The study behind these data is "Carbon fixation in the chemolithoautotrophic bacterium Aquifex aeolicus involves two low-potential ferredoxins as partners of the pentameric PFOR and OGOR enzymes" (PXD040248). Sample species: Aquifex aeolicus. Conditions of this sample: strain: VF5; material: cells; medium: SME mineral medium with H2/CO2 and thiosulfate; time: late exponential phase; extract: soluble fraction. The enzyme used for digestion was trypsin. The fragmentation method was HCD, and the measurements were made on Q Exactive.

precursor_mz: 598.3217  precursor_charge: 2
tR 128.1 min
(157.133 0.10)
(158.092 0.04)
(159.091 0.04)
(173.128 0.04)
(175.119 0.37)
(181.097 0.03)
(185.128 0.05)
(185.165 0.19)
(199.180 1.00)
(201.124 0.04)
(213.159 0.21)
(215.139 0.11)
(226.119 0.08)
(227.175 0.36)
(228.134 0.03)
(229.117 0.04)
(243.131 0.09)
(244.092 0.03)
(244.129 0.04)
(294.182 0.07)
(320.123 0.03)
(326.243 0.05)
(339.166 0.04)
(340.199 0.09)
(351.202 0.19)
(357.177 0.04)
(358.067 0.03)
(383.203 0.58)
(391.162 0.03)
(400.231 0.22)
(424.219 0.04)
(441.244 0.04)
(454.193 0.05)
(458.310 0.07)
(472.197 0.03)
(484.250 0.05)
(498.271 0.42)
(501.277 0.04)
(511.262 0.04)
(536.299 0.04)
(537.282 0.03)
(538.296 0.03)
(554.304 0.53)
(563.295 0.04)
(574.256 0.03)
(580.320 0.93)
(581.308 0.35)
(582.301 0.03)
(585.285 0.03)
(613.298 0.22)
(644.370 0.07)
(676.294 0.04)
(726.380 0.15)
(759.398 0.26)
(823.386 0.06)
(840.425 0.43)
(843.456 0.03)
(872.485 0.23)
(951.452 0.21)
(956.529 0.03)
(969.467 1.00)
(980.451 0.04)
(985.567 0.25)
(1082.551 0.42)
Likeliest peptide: ILENLDFGFK
How sure: 99%
Elemental formula: C57H86N12O16
Error: +0.3 ppm
Explained intensity: 45%
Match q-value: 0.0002
Protein match: DUF72 domain-containing protein (aq_926, O67070)
Organism: Aquifex aeolicus
Order not fixed by the main ion series: F9-K10
Marked peaks:
(157.133 0.10) (none)
(158.092 0.04) (none)
(159.091 0.04) (none)
(173.128 0.04) (none)
(175.119 0.37) (none)
(181.097 0.03) (none)
(185.128 0.05) (none)
(185.165 0.19) (none)
(199.180 1.00) (a2)
(201.124 0.04) (int. LD-CO)
(213.159 0.21) (none)
(215.139 0.11) (none)
(226.119 0.08) (none)
(227.175 0.36) (b2)
(228.134 0.03) (int. NL)
(229.117 0.04) (int. LD)
(243.131 0.09) (none)
(244.092 0.03) (int. EN)
(244.129 0.04) (none)
(294.182 0.07) (y2)
(320.123 0.03) (int. DFG)
(326.243 0.05) (none)
(339.166 0.04) (int. LEN-H2O)
(340.199 0.09) (none)
(351.202 0.19) (y3)
(357.177 0.04) (int. LEN)
(358.067 0.03) (none)
(383.203 0.58) (none)
(391.162 0.03) (none)
(400.231 0.22) (none)
(424.219 0.04) (none)
(441.244 0.04) (none)
(454.193 0.05) (none)
(458.310 0.07) (none)
(472.197 0.03) (none)
(484.250 0.05) (none)
(498.271 0.42) (y4)
(501.277 0.04) (none)
(511.262 0.04) (none)
(536.299 0.04) (none)
(537.282 0.03) (none)
(538.296 0.03) (none)
(554.304 0.53) (none)
(563.295 0.04) (none)
(574.256 0.03) (none)
(580.320 0.93) (none)
(581.308 0.35) (none)
(582.301 0.03) (none)
(585.285 0.03) (none)
(613.298 0.22) (y5)
(644.370 0.07) (none)
(676.294 0.04) (none)
(726.380 0.15) (y6)
(759.398 0.26) (none)
(823.386 0.06) (none)
(840.425 0.43) (y7)
(843.456 0.03) (none)
(872.485 0.23) (none)
(951.452 0.21) (y8-H2O)
(956.529 0.03) (none)
(969.467 1.00) (y8)
(980.451 0.04) (none)
(985.567 0.25) (none)
(1082.551 0.42) (y9)